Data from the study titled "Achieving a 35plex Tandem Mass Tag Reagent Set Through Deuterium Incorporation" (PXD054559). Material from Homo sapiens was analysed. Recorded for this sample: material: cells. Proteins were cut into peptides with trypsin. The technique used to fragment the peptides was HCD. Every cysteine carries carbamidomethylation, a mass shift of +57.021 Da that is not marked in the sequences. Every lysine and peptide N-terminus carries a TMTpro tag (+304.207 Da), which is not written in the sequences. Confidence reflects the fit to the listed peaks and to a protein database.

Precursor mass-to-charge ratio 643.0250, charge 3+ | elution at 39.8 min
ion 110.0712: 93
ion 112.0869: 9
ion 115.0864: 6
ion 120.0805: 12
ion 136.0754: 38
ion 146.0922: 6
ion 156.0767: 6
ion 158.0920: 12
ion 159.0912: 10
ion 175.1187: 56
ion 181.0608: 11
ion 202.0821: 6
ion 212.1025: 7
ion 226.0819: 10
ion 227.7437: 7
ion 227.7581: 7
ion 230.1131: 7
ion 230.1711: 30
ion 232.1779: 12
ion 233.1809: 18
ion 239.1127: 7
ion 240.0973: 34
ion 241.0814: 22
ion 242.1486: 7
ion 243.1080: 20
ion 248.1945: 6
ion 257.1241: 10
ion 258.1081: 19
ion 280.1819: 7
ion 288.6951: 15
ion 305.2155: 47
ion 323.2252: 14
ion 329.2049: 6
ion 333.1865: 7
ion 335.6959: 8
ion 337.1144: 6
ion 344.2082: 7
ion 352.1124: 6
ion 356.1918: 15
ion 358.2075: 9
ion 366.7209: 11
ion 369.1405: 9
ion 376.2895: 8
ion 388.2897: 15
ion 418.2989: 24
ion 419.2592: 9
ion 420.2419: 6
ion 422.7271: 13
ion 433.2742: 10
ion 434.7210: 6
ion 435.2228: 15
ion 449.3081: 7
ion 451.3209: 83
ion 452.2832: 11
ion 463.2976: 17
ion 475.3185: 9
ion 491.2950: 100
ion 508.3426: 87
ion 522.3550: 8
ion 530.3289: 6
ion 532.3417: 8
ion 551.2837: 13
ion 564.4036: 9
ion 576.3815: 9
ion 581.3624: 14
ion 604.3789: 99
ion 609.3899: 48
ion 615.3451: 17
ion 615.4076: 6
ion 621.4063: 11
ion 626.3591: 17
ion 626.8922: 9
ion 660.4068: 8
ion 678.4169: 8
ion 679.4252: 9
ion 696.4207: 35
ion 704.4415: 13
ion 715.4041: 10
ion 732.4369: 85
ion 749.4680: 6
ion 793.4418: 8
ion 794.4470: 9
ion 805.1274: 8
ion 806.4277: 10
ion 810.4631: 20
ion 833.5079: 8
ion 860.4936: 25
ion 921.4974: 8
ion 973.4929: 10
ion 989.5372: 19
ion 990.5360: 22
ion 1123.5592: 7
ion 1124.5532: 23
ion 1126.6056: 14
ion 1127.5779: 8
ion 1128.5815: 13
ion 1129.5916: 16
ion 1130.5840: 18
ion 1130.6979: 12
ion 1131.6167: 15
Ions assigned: 159.0912 [immonium W]; 305.2155 [tag ion]; 451.3209 [y1]; 463.2976 [a1]; 491.2950 [b1]; 508.3426 [y2]; 576.3815 [a2]; 604.3789 [b2]; 609.3899 [y3]; 678.4169 [y4-H2O]; 696.4207 [y4]; 704.4415 [a3]; 715.4041 [b3-NH3]; 732.4369 [b3]; 793.4418 [y5-NH3]; 810.4631 [y5]; 860.4936 [b4]; 921.4974 [y6-NH3]; 989.5372 [b5]; 990.5360 [b5 isotope]
Match: WLQQEQNSTGK
Confidence in the match: 99%
Error: +3.9 ppm
Explained intensity: 42%
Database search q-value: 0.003